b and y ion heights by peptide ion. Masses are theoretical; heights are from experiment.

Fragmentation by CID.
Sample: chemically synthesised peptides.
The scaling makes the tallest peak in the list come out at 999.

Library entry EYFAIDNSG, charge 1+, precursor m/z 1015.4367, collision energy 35
440.182 60 = b3
505.225 190 = y5
511.219 150 = b4
576.262 160 = y6
624.303 569 = b5
723.331 450 = y7
739.330 280 = b6
853.373 340 = b7
886.394 70 = y8
940.405 999 = b8

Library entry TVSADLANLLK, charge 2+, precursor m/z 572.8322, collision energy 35
201.123 30 = b2
260.197 190 = y2
288.155 140 = b3
359.193 270 = b4
373.281 150 = y3
393.740 20 = y7++
429.258 50 = y8++
472.774 100 = y9++
474.219 200 = b5
487.324 639 = y4
522.308 60 = y10++
558.361 619 = y5
587.304 110 = b6
658.341 260 = b7
671.445 240 = y6
772.384 70 = b8
786.472 689 = y7
857.509 999 = y8
885.468 180 = b9
944.541 70 = y9
998.552 290 = b10

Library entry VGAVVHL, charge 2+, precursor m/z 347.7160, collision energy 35
132.102 30 = y1
157.097 450 = b2
228.134 220 = b3
234.152 160 = y4++
269.161 120 = y2
269.671 789 = y5++
282.169 110 = b6++
298.182 20 = y6++
327.203 290 = b4
368.229 420 = y3
426.271 40 = b5
467.298 400 = y4
538.335 999 = y5
563.330 70 = b6
595.356 989 = y6

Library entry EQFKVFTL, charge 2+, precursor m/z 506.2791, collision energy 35
233.150 955 = y2
258.108 67 = b2
377.729 22 = y6++
380.218 355 = y3
405.177 44 = b3
440.732 355 = b7++
441.758 155 = y7++
479.286 999 = y4
607.381 444 = y5
632.340 22 = b5
754.450 466 = y6
779.409 67 = b6
880.456 111 = b7

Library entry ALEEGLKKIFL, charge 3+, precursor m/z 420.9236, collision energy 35
185.128 60 = b2
409.779 10 = y7++
474.300 30 = y8++
538.821 999 = y9++
595.363 100 = y10++

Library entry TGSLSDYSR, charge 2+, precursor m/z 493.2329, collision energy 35
159.076 70 = b2
175.119 10 = y1
246.108 150 = b3
262.151 60 = y2
314.140 20 = y5++
359.193 110 = b4
414.198 90 = y7++
425.214 140 = y3
442.709 20 = y8++
446.225 60 = b5
540.241 290 = y4
561.251 60 = b6
627.273 999 = y5
724.315 30 = b7
740.357 280 = y6
827.389 290 = y7
884.411 40 = y8

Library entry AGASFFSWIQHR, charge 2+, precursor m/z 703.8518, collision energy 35
287.135 30 = b4
312.178 190 = y2
434.203 60 = b5
440.236 450 = y3
487.254 90 = y7++
553.320 529 = y4
560.788 190 = y8++
581.272 60 = b6
604.304 270 = y9++
616.796 30 = b11++
639.823 160 = y10++
668.304 210 = b7
739.400 470 = y5
826.432 999 = y6
854.383 60 = b8
967.467 90 = b9
973.500 819 = y7
1095.526 50 = b10
1120.569 180 = y8
1207.601 40 = y9
1232.585 150 = b11
1278.638 20 = y10